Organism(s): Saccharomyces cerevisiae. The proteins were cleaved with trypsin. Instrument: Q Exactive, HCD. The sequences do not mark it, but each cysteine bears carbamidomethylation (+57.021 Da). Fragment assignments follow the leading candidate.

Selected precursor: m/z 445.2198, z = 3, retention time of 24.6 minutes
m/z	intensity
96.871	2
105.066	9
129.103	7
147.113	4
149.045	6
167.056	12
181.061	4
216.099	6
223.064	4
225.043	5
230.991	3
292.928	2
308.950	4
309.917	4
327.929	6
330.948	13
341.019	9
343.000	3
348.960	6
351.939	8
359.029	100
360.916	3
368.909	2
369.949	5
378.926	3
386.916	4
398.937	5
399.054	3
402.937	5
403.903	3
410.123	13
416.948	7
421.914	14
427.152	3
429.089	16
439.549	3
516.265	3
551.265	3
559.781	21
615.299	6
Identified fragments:
  147.11 y1
  516.27 y9++
  559.78 y10++
  216.10 b2
  129.10 y1-H2O
  551.27 y10-NH3++
  615.30 y11-NH3++
  439.55 precursor-NH3+++
Assignment: SQSNAADRDNKK
Conf.: 90%
Modifications: none | Error: -0.5 ppm | Intensity explained: 16% | Backbone bonds with an ion: 3 of 11 | Protein match: 5'-3' exoribonuclease 1 (XRN1, P22147) | Location: 1513-1524 | Organism: Saccharomyces cerevisiae